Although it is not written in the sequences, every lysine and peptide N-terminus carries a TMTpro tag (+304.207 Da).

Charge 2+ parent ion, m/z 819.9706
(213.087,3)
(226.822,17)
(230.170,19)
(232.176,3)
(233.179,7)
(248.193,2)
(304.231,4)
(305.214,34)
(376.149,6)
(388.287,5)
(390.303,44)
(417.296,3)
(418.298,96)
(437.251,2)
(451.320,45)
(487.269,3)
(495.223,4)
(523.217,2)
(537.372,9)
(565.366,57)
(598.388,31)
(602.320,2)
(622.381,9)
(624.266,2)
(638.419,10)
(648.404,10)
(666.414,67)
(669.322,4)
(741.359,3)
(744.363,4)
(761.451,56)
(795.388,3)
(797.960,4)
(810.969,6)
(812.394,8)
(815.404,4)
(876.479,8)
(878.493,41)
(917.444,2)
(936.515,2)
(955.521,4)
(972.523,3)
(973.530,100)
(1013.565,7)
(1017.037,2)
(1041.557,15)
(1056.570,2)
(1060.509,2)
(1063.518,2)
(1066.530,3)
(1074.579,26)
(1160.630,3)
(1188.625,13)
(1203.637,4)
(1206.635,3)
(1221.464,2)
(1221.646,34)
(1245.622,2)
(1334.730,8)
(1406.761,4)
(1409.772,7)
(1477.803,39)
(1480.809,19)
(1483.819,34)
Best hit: IFTPDYFK (confidence 99%)
Monoisotopic mass: 1637.9314 Da | Precursor error: -2.9 ppm | Matched intensity: 75% | Backbone bonds with an ion: 7 of 7 | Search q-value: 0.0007 | Order not fixed by the main ion series: none
What each peak is: 451.320 y1 | 598.388 y2 | 761.451 y3 | 876.479 y4 | 973.530 y5 | 487.269 y5++ | 1074.579 y6 | 1221.646 y7 | 418.298 b1 | 565.366 b2 | 666.414 b3 | 878.493 b5 | 1041.557 b6 | 1188.625 b7 | 955.521 y5-H2O | 1056.570 y6-H2O | 1203.637 y7-H2O | 602.320 y7-H2O++ | 648.404 b3-H2O | 390.303 a1 | 537.372 a2 | 638.419 a3 | 1013.565 a6 | 1160.630 a7 | 810.969 precursor-H2O++ | 213.087 internal PD | 376.149 internal PDY | 523.217 internal PDYF | 305.214 intact tag

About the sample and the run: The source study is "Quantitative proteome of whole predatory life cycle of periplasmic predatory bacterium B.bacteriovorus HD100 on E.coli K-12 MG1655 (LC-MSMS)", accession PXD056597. The sample comes from Bdellovibrio bacteriovorus HD100. Recorded for this sample: strain: HD100 and K-12 MG1655; material: cell pellet; genotype: wild type; medium: Ca/HEPES buffer. Proteins were proteolysed with trypsin. MS used: Orbitrap Fusion Lumos.